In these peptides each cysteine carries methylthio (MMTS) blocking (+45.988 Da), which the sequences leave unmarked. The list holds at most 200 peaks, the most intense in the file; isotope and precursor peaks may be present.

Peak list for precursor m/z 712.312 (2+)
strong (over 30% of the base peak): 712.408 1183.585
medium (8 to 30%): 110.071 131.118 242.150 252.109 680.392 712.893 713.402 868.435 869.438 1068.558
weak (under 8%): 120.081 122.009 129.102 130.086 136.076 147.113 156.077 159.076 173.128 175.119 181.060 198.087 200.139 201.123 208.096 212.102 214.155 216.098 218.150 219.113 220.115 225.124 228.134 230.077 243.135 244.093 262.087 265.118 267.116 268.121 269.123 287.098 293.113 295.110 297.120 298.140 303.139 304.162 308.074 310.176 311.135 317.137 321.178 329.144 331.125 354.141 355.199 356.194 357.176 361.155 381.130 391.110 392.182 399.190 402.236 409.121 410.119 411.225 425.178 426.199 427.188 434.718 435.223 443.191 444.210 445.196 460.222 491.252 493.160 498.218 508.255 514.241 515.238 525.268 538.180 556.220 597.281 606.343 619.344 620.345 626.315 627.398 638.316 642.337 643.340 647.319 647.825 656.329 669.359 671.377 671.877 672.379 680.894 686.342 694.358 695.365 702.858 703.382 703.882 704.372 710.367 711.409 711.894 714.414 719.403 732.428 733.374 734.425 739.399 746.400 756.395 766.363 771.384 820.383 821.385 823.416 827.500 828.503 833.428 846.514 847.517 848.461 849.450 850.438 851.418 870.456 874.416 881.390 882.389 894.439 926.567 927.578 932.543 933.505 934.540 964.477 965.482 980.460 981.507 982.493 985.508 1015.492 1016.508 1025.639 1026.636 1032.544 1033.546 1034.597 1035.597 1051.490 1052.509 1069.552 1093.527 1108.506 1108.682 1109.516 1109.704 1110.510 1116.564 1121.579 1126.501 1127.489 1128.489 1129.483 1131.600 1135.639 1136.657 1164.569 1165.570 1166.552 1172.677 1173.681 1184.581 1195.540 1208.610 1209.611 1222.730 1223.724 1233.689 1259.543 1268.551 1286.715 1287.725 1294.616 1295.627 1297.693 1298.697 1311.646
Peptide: TGCTFPEKPNFH
Certainty: near certain
Other candidates: none found
Chemical formula: C63H90N16O18S2
Monoisotopic mass: 1422.6060 Da
Bonds covered: 8 of 11
From protein: Adenosine kinase (Adk, A0A0G2K6X9)
Observed mass: 1422.609 Da
Stretches of unproven order: T1-G2, P9-F11
Peaks accounted for:
- y1+, 156.08
- y4+, 514.24
- y5+, 642.34
- y6+, 771.38
- y7+, 868.44
- y7++, 434.72
- y8+, 1015.49
- y8++, 508.26
- b2+, 159.08
- b3+, 308.07
- b4+, 409.12
- b11+, 1268.55
- b4-H2O+, 391.11
- b5-H2O+, 538.18
- H immonium, 110.07
- F immonium, 120.08
- y7++ isotope, 435.22
- y5+ isotope, 643.34
- y7+ isotope, 869.44
Apparently also in the isolation window: IQDSLEITNTYK/2 at m/z 712.87, with y1+ 147.11, b2+ 242.15, y2+ 310.18, b3+ 357.18, y3+ 411.23, b4+ 444.21, y4+ 525.27, y5+ 626.32, y6+ 739.40, y9+ 1068.56, y10+ 1183.59, y11+ 1311.65

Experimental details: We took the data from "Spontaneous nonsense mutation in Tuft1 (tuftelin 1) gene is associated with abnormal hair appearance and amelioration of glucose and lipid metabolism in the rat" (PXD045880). Derived from Rattus norvegicus. The sample: strain: BXH6 recombinant inbred; material: liver; genotype: wild type. The digesting enzyme was trypsin. MS2 spectra: HCD, acquired on Orbitrap Exploris 480.